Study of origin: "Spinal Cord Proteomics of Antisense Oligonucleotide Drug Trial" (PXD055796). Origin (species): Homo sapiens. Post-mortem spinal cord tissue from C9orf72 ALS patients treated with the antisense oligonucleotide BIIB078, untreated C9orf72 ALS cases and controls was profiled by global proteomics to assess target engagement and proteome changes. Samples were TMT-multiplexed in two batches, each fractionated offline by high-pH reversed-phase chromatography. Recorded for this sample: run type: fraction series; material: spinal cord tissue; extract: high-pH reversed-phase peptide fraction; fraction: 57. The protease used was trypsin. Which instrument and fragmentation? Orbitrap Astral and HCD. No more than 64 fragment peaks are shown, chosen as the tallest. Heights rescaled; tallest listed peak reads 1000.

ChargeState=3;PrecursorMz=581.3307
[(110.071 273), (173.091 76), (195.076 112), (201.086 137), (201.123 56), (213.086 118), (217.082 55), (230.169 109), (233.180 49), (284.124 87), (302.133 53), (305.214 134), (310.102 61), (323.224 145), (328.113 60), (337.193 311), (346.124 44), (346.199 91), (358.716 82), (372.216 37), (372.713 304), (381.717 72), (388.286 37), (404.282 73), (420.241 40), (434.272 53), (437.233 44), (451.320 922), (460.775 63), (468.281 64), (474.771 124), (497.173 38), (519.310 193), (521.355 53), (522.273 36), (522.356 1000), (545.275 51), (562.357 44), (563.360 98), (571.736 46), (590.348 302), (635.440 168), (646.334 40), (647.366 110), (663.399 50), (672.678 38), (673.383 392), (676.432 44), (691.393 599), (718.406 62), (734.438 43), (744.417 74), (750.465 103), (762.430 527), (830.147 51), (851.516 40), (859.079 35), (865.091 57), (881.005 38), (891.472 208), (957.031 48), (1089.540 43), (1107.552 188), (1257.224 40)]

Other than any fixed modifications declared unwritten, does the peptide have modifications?
Yes. To report: a TMTpro tag on the N-terminus and a TMTpro tag on K11.

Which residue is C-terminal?
Residue: lysine (K).

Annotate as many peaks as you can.
451.320: y1 | 522.356: y2 | 635.440: y3 | 750.465: y4 | 851.516: y5 | 404.282: b1 | 519.310: b2 | 590.348: b3 | 691.393: b4 | 762.430: b5 | 891.472: b6 | 1107.552: b8 | 673.383: b4-H2O | 744.417: b5-H2O | 1089.540: b8-H2O | 562.357: a3 | 663.399: a4 | 734.438: a5 | 173.091: AT internal | 201.086: AE internal | 217.082: TD internal | 284.124: TAE-H2O internal | 302.133: TAE internal | 328.113: ETD-H2O internal | 346.124: ETD internal | 305.214: tag ion

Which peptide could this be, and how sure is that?
(+304.21)-VDATAETDLAK(+304.21), probability 99%

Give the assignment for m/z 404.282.
The peak at m/z 404.282 is assigned to b1, which represents the first residue (V), charge 1+.